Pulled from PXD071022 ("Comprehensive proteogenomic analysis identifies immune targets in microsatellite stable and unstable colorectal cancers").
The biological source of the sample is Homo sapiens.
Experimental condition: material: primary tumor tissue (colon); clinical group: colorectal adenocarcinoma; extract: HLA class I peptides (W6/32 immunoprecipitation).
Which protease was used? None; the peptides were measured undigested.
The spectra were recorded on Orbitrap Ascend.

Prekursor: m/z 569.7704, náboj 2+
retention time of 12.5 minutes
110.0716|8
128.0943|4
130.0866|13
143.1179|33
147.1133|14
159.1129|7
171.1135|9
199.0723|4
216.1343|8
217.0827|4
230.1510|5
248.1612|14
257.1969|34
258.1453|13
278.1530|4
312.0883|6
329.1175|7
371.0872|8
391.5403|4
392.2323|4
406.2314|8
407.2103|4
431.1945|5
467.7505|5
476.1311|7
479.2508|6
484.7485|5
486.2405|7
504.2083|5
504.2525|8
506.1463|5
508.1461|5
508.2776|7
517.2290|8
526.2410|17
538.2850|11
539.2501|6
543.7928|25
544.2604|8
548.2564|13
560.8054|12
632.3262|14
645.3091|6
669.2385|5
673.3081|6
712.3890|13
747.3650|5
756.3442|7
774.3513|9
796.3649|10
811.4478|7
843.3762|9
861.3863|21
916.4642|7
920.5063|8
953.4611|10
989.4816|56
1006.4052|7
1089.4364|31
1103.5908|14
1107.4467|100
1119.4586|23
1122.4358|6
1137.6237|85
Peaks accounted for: y2 +KM = 278.1530, b3 +RSY = 407.2103, b4 +H = 544.2604, b5 +E = 673.3081, b6 +T = 774.3513, b7 +S = 861.3863, b7++ = 431.1945, b8 +K = 989.4816, b6-H2O = 756.3442, b7-H2O = 843.3762, b8-H2O++ = 486.2405, a5 = 645.3091, immonium H = 110.0716
Shortlist:
- RSYHETSKM 99%
Modified residues: none
Elemental formula: C47H75N15O16S
Calculated mass: 1137.5237 Da
Intensity explained: 18%
Backbone bonds with an ion: 6 of 8
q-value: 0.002
Observed mass: 1137.526 Da
Residues the ladder does not order: R1-Y3